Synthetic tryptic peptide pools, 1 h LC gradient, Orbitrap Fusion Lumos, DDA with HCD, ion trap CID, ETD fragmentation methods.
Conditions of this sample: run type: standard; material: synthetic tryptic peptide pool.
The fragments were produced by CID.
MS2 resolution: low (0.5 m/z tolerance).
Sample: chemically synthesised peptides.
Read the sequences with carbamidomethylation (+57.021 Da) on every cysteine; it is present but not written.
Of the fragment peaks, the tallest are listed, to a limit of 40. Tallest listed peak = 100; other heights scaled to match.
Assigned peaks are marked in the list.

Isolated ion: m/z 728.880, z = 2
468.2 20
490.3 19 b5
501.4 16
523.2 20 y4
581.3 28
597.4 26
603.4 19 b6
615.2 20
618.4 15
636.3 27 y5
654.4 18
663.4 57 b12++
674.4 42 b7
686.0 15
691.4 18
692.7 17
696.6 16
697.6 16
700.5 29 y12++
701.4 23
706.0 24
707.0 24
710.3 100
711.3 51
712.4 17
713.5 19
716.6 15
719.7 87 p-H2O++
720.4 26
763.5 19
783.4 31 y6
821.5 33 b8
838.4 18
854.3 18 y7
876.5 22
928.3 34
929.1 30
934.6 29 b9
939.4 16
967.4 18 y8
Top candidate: GHVPVLAFIM(+15.99)EDL
Est. probability: 99%
Mods: oxidation on M10; Theoretical neutral mass: 1455.7432 Da; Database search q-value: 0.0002; Cleavage: one end was not made by the enzyme